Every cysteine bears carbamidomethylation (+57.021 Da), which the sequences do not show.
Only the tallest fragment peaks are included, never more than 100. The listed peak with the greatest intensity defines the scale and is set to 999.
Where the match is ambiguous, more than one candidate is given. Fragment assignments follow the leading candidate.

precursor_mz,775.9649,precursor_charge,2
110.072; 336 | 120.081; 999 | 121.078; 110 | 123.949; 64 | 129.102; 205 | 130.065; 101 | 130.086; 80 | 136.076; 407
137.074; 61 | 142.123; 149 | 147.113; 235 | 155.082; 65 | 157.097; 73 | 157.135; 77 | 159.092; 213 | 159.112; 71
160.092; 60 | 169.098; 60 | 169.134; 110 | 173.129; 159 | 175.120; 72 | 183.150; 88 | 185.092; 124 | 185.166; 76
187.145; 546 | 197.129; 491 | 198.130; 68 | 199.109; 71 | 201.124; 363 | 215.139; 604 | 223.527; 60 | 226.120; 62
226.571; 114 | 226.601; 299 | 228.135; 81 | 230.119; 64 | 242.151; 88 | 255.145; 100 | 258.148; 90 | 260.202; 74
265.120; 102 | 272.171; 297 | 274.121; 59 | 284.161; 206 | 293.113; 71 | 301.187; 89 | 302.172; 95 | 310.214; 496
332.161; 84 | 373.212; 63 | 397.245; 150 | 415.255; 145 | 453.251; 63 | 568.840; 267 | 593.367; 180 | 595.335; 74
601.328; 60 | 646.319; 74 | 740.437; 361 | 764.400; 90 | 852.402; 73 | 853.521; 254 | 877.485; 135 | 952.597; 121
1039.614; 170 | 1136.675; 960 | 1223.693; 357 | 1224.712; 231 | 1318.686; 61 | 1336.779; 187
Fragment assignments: 120.081: F immonium, 129.102: y1-H2O, 130.086: y1-NH3, 136.076: Y immonium, 147.113: y1, 157.097: SP-CO internal, 173.129: LS-CO internal, 185.092: SP internal, 187.145: a2, 197.129: b2-H2O, 201.124: LS internal, 215.139: b2, 260.202: y2, 284.161: PSV internal, 302.172: TLS internal, 310.214: b3-H2O, 397.245: b4-H2O, 415.255: b4, 568.840: y10^2+, 593.367: y5, 740.437: y6, 853.521: y7, 952.597: y8, 1039.614: y9, 1136.675: y10, 1223.693: y11, 1336.779: y12
Potential peptides:
* LTLSPSVIFGYLLK (very strong, 99%)
PTMs: none; Calculated mass: 1549.9120 Da; Precursor mass error: +2.1 ppm; Share of listed intensity explained: 65%; Backbone bonds with an ion: 10 of 13; From protein: Photosystem II CP43 reaction center protein (psbC, P56778); Measured neutral mass: 1549.915 Da; Termini: one end was not made by the enzyme; Order not shown by the fragments: L1-T2, G10-L12

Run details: Source species: Arabidopsis thaliana. The study asks how state transitions affect thylakoid protein turnover in Arabidopsis. In vivo 15N labelling was used to measure turnover rates in wild type Col-0 and in stn7-1 and tap38-1 knockout mutants, which are locked in State I and State II respectively. Only two wild-type runs, at labelling time points T0 and T1, are present here. The digestion used trypsin. Note that the data were acquired on Orbitrap Exploris 240 with HCD fragmentation.